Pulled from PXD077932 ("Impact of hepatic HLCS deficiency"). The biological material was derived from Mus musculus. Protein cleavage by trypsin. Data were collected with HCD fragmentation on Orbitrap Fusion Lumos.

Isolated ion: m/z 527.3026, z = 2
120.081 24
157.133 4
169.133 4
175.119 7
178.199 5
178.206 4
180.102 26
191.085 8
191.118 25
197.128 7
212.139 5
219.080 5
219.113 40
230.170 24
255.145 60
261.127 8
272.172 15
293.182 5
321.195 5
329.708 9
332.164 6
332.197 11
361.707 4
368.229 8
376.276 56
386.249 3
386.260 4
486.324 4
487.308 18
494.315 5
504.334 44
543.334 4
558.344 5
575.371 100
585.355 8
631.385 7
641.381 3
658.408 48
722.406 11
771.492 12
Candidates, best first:
1) FALM[Oxidation]AQK[TMT6plex]	99%
Formula: C45[13C]4H81N10[15N]O12S
Calculated monoisotopic mass: 1052.5891 Da
Error: +1.4 ppm
Cleavages seen: 5 of 6
Protein: Complex I assembly factor ACAD9, mitochondrial (Acad9, Q8JZN5)
Fragment assignments: 575.37 [y3], 376.28 [y1], 658.41 [y4-CH4SO], 504.33 [y2], 219.11 [b2], 191.12 [a2], 230.17 [whole tag], 120.08 [Imm-F], 487.31 [y2-NH3], 771.49 [y5-CH4SO], 722.41 [y4], 332.20 [b3], 329.71 [y4-CH4SO++], 191.09 [internal M[Oxidation]A-CO], 261.13 [internal LM[Oxidation]], 332.16 [internal ALM[Oxidation]], 219.08 [internal M[Oxidation]A], 558.34 [y3-NH3], 361.71 [y4++], 486.32 [y2-H2O]